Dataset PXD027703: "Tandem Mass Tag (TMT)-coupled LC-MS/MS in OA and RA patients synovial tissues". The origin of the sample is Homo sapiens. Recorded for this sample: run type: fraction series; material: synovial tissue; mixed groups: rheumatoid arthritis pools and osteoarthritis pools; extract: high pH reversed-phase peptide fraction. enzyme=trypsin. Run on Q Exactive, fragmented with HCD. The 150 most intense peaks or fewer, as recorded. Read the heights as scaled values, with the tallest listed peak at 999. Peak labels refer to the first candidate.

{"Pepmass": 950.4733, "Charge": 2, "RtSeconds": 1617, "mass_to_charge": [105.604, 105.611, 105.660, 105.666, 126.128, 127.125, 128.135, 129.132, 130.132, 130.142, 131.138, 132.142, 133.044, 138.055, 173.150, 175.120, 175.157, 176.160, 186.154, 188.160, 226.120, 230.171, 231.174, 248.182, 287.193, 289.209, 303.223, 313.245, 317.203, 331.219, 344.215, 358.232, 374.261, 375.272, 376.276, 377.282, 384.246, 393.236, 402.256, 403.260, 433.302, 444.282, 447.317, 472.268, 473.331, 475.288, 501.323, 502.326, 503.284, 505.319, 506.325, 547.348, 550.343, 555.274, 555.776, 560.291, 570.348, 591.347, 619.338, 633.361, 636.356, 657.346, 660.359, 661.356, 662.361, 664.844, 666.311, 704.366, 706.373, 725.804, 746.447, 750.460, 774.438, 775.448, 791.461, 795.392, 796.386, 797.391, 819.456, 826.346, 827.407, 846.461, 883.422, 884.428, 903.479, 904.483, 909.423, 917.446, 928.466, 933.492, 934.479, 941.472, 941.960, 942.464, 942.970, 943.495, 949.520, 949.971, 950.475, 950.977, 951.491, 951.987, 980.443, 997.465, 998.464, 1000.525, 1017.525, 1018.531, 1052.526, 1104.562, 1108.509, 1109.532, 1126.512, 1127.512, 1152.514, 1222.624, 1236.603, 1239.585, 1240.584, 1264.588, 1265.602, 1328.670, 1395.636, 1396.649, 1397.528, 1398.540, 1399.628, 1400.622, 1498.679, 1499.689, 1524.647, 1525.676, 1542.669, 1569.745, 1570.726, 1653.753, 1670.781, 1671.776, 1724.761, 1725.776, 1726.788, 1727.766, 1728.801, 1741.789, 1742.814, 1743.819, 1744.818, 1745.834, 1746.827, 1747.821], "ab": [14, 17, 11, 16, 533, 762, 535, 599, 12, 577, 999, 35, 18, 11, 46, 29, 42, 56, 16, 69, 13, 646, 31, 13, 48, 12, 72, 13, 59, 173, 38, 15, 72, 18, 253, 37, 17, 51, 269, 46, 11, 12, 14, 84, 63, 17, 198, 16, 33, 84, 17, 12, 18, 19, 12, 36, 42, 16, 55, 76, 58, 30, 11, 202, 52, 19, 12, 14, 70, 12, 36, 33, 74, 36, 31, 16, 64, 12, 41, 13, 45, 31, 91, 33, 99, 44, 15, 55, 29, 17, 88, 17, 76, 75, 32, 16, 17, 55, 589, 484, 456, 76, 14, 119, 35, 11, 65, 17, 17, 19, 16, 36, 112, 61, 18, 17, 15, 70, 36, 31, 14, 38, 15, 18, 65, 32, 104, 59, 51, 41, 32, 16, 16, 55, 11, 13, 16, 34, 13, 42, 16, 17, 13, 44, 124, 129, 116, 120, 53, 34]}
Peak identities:
126.128: reporter
127.125: reporter
128.135: reporter
129.132: reporter
130.132: reporter
130.142: reporter
131.138: reporter
132.142: reporter iso1
133.044: imm C(cam)
230.171: cleaved tag
231.174: cleaved tag iso1
303.223: a1
331.219: b1
374.261: a2
376.276: y1
377.282: y1 iso1
384.246: b2-H2O
402.256: b2
403.260: b2 iso1
473.331: a3
501.323: b3
502.326: b3 iso1
505.319: y2
506.325: y2 iso1
619.338: y3-NH3
633.361: a4
636.356: y3
661.356: b4
662.361: b4 iso1
746.447: a5
774.438: b5
775.448: b5 iso1
796.386: y4
797.391: y4 iso1
883.422: y5
884.428: y5 iso1
903.479: b6
904.483: b6 iso1
941.472: precursor-H2O^2
941.960: precursor-NH3^2
942.464: precursor-NH3^2 iso1
942.970: precursor-NH3^2 iso2
950.475: precursor^2
950.977: precursor^2 iso1
980.443: y6-NH3
997.465: y6
998.464: y6 iso1
1017.525: b7
1018.531: b7 iso1
1104.562: b8
1108.509: y7-H2O
1126.512: y7
1127.512: y7 iso1
1239.585: y8
1240.584: y8 iso1
1264.588: b9
1265.602: b9 iso1
1395.636: b10
1396.649: b10 iso1
1399.628: y9
1400.622: y9 iso1
1498.679: y10
1499.689: y10 iso1
1569.745: y11
Top candidate: [TMT6plex]-TAVC[Carbamidomethyl]IENSC[Carbamidomethyl]MEK[TMT6plex]
Chance of being right: 99%
Modifications: a TMT 6/10/11-plex tag on the N-terminus, carbamidomethylation on C4, carbamidomethylation on C9 and a TMT 6/10/11-plex tag on K12; Molecular formula: C72[13C]8H136N18[15N]2O26S3; Share of listed intensity explained: 74%; Protein: Periostin (POSTN, Q15063); Organism: Homo sapiens